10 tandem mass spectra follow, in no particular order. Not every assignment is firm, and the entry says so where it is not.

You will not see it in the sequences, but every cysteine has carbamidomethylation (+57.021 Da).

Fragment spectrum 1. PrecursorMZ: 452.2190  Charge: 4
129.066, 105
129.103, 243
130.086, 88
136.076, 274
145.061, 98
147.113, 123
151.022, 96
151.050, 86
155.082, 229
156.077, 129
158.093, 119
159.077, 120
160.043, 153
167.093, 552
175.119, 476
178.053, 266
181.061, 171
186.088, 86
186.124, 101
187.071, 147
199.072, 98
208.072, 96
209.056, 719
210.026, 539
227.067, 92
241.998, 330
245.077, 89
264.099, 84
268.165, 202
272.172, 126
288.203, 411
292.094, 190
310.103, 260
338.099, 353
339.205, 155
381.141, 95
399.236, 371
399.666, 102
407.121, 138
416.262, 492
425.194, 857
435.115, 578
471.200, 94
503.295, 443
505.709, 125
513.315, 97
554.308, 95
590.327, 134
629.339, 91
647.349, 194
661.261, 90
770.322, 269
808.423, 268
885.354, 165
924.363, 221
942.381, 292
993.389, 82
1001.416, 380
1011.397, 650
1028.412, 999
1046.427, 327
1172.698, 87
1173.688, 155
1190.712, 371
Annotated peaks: {"y_1": 175.12, "y_2": 288.20, "y_3": 416.26, "y_4": 503.30, "y_5": 590.33, "y_6": 647.35, "b_9": 1046.43, "y_1-NH3": 158.09, "y_3-NH3": 399.24, "y_6-H2O": 629.34, "b_5-NH3": 661.26, "b_6-NH3²⁺": 399.67, "b_7-NH3": 885.35, "b_8-NH3": 942.38, "b_8-H2O²⁺": 471.20, "b_9-H2O": 1028.41, "Imm-Y": 136.08}
Suggested sequence: QYDRDHSGSLGSSQLR
Assignment confidence: 90%
Modifications: none
Monoisotopic mass: 1804.8452 Da
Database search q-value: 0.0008
Organism: Homo sapiens

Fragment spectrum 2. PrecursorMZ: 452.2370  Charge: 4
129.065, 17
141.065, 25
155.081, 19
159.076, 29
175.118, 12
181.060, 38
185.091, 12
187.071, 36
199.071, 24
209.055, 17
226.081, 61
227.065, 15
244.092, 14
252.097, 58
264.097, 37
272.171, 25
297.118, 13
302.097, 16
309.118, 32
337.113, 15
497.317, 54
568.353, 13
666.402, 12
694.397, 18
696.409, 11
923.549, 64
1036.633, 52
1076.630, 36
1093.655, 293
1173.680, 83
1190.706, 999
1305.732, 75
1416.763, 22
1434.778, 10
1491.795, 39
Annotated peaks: {"y_1": 175.12, "y_2": 272.17, "y_4": 497.32, "y_5": 568.35, "y_6": 696.41, "y_8": 923.55, "y_9": 1036.63, "y_10": 1093.66, "y_11": 1190.71, "y_12": 1305.73, "y_13": 1434.78, "y_14": 1491.80, "b_2": 244.09, "y_10-NH3": 1076.63, "y_11-NH3": 1173.68, "y_13-H2O": 1416.76, "b_2-H2O": 226.08, "b_2-NH3": 227.07, "b_3-H2O": 297.12, "internal AG": 129.07, "internal PG": 155.08, "internal GE-CO": 159.08, "internal GE": 187.07, "internal GED": 302.10}
Suggested sequence: ENAGEDPGLARQAPKPR
Assignment confidence: 99%
Modifications: none
Monoisotopic mass: 1804.9180 Da
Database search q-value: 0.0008
Organism: Homo sapiens

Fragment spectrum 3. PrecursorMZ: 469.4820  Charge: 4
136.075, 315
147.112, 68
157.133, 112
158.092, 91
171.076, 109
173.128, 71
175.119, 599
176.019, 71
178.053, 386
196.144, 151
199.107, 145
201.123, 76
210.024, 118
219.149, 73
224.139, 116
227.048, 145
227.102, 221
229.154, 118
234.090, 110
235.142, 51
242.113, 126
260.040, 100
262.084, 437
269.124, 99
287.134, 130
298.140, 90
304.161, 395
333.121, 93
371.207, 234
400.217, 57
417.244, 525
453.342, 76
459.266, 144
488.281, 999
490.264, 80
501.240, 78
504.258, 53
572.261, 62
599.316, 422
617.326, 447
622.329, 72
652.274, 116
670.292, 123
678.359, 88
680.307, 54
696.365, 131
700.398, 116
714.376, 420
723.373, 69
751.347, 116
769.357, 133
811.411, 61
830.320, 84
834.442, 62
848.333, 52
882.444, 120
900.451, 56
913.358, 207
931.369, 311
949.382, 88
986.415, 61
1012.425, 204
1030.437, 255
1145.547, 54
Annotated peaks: {"y_1": 175.12, "y_2": 304.16, "y_3": 417.24, "y_4": 488.28, "y_5": 617.33, "y_6": 714.38, "b_2": 262.08, "b_3": 333.12, "b_7": 848.33, "b_8": 949.38, "y_1-NH3": 158.09, "y_2-NH3": 287.13, "y_3-NH3": 400.22, "y_5-H2O": 599.32, "y_6-H2O": 696.37, "b_7-H2O": 830.32, "b_8-H2O": 931.37, "b_9-H2O": 1030.44, "b_10-H2O²⁺": 572.26, "a_2": 234.09, "internal TV-CO": 173.13, "internal PE-CO": 199.11, "internal TV": 201.12, "internal PE": 227.10, "internal PEA": 298.14, "Imm-Y": 136.08}
Suggested sequence: TCAYTNHTVLPEALER
Assignment confidence: 99%
Modifications: only the fixed ones
Monoisotopic mass: 1873.8992 Da
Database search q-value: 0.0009

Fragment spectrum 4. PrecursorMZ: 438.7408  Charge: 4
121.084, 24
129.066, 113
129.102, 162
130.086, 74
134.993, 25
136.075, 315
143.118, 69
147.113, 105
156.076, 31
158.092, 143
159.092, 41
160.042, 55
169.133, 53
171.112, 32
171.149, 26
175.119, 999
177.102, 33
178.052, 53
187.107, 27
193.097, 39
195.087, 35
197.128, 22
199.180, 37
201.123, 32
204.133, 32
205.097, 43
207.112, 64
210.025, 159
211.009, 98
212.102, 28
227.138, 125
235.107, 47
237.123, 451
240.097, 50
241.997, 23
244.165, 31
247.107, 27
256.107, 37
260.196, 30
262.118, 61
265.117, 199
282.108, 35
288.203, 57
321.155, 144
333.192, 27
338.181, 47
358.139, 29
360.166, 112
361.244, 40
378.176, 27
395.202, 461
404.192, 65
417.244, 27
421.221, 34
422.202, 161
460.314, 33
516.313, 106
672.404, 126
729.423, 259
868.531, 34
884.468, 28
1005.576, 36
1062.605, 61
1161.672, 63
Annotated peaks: {"y_1": 147.11, "y_2": 260.20, "y_3": 361.24, "y_4": 460.31, "y_8": 868.53, "y_9": 1005.58, "y_10": 1062.61, "y_11": 1161.67, "y_1-H2O": 129.10, "y_1-NH3": 130.09, "b_2-H2O": 240.10, "Imm-Y": 136.08}
Suggested sequence: EQYAVVGHSAHIVTLK
Assignment confidence: 90%
Modifications: none
Monoisotopic mass: 1750.9366 Da
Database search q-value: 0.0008
Organism: Homo sapiens

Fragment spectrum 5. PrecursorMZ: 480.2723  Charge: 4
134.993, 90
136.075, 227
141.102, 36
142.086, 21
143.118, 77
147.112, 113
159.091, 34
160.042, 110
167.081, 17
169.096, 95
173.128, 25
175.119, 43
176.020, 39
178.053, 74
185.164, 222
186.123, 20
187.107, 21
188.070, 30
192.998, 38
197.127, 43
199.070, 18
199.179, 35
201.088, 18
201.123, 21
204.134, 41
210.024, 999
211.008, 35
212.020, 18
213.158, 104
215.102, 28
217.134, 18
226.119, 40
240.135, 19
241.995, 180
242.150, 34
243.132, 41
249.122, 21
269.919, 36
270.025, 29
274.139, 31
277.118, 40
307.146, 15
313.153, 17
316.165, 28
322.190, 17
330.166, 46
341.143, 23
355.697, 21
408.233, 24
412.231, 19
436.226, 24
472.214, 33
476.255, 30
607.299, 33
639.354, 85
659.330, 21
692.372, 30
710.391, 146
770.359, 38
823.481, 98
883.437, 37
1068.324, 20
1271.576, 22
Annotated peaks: {"y_1": 147.11, "y_2": 204.13, "y_4": 412.23, "y_7": 639.35, "y_8": 710.39, "y_8²⁺": 355.70, "y_9": 823.48, "b_2": 213.16, "y_2-H2O": 186.12, "y_2-NH3": 187.11, "a_2": 185.16, "internal LAG": 242.15, "Imm-Y": 136.08}
Suggested sequence: VLYLHNNQLLAGGLHAGK
Assignment confidence: 90%
Modifications: none
Monoisotopic mass: 1917.0585 Da
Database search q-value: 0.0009
Organism: Homo sapiens

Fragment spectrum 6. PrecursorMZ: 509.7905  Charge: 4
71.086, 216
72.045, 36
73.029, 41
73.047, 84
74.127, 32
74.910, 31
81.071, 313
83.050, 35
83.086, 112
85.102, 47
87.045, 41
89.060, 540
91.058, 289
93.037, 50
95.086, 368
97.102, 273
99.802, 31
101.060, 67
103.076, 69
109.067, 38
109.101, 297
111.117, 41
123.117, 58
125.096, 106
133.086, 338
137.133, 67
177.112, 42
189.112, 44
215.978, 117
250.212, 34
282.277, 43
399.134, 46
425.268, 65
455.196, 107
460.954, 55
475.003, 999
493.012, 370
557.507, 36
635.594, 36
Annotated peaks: no ion series assigned
Suggested sequence: AAPLLRPGGYERGLEPLAR
Assignment confidence: 60%

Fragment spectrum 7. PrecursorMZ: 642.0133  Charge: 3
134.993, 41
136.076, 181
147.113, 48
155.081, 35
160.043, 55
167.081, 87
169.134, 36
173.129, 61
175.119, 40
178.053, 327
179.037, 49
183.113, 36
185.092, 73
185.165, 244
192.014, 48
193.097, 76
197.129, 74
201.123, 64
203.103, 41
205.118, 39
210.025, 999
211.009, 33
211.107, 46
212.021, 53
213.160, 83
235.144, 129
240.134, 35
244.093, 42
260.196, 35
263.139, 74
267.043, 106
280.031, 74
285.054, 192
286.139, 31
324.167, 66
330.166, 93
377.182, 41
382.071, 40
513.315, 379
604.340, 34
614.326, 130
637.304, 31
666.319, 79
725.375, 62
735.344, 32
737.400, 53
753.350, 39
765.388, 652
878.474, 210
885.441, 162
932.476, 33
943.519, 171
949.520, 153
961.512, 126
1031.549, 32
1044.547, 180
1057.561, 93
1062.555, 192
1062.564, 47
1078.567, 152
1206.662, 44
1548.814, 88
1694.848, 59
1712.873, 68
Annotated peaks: {"y_1": 147.11, "y_2": 260.20, "y_9": 949.52, "y_10": 1078.57, "y_11": 1206.66, "y_13²⁺": 725.38, "y_14": 1548.81, "b_2": 213.16, "y_15-NH3": 1694.85, "a_2": 185.17, "Imm-Y": 136.08}
Suggested sequence: IVYVNEKEGGPNNHLLK
Assignment confidence: 99%
Modifications: none
Monoisotopic mass: 1923.0214 Da
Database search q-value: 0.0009
Organism: Homo sapiens

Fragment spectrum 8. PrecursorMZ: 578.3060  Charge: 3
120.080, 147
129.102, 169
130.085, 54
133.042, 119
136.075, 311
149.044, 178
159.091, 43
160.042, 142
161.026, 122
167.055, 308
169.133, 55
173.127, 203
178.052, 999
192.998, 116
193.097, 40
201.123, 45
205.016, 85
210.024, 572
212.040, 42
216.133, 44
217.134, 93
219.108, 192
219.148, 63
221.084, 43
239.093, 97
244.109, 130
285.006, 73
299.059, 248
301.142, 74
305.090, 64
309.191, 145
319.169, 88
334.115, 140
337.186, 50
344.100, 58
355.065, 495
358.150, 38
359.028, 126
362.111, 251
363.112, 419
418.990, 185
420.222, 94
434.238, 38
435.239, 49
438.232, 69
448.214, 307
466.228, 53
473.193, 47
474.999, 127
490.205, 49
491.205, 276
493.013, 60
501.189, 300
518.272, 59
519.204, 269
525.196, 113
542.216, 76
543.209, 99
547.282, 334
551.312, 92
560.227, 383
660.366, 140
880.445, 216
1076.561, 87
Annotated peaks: {"y_3": 319.17, "y_4": 448.21, "y_5": 547.28, "y_6": 660.37, "y_8": 880.45, "y_10": 1076.56, "b_2": 201.12, "a_2": 173.13, "Imm-Y": 136.08, "Imm-W": 159.09}
Suggested sequence: TVGWNVPVGYLVESGR
Assignment confidence: 90%
Modifications: none
Monoisotopic mass: 1731.8944 Da
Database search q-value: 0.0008
Organism: Homo sapiens

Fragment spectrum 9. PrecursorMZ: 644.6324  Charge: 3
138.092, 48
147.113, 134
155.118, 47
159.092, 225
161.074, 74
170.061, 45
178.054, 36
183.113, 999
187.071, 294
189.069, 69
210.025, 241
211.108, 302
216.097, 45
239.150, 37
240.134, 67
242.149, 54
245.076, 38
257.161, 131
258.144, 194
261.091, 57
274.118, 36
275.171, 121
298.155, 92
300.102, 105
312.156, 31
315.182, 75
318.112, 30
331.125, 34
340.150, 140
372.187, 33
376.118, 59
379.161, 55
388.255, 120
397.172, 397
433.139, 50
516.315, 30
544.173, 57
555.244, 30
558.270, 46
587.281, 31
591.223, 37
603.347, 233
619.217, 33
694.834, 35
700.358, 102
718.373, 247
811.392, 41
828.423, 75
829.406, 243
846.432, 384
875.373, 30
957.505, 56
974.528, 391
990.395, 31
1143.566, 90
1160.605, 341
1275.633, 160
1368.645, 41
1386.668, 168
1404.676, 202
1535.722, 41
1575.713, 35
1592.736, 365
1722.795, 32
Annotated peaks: {"y_1": 147.11, "y_2": 275.17, "y_2²⁺": 138.09, "y_3": 388.26, "y_4": 516.32, "y_5": 603.35, "y_6": 718.37, "y_7": 846.43, "y_8": 974.53, "y_9": 1160.61, "y_10": 1275.63, "y_11": 1404.68, "y_12": 1535.72, "y_13": 1592.74, "b_2": 211.11, "b_3": 340.15, "b_4": 397.17, "y_2-H2O": 257.16, "y_2-NH3": 258.14, "y_6-H2O": 700.36, "y_7-H2O": 828.42, "y_7-NH3": 829.41, "y_8-NH3": 957.51, "y_11-H2O": 1386.67, "y_13-NH3": 1575.71, "b_4-H2O": 379.16, "a_2": 183.11, "a_3": 312.16, "internal GM-CO": 161.07, "internal EG": 187.07, "internal GM": 189.07, "internal SQ": 216.10, "internal QL": 242.15, "internal ED": 245.08, "internal ME": 261.09, "internal EGM-H2O": 300.10, "internal WK": 315.18, "internal EGM": 318.11, "internal QDS": 331.13, "internal KQD": 372.19, "internal MED": 376.12, "internal GMED": 433.14, "internal DWKQ": 558.27, "Imm-W": 159.09}
Suggested sequence: (-17.03)-QVEGMEDWKQDSQLQK
Assignment confidence: 99%
Modifications: cyclisation to pyroglutamate on the N-terminus
Monoisotopic mass: 1930.8731 Da
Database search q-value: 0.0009
Organism: Homo sapiens

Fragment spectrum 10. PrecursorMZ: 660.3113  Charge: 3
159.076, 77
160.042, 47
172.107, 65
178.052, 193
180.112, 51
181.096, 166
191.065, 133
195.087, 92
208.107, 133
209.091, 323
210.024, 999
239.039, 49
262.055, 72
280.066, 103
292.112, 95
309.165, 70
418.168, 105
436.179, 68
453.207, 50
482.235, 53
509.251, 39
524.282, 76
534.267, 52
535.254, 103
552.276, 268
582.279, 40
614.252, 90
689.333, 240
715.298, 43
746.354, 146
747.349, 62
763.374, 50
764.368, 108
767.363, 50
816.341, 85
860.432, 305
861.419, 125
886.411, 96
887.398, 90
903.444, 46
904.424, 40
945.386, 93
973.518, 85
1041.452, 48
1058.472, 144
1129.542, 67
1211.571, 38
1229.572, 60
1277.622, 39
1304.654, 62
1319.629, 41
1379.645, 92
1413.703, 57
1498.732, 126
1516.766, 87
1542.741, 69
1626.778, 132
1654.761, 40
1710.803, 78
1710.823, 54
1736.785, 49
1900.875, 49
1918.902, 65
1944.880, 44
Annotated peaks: {"b_11²⁺": 453.21, "b_15²⁺": 689.33, "b_16²⁺": 746.35, "y_16-NH3": 1542.74, "b_11-H2O": 887.40, "b_14-NH3": 1229.57}
Suggested sequence: TFGGGGGGARSNLNMNAAGNR
Assignment confidence: 60%

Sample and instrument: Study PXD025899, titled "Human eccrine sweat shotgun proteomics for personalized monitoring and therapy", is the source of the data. The biological material was derived from Homo sapiens. Protease used: trypsin. Mass spectrometer used: Q Exactive Plus. The software merged each recognised isotope cluster into one peak at charge 1.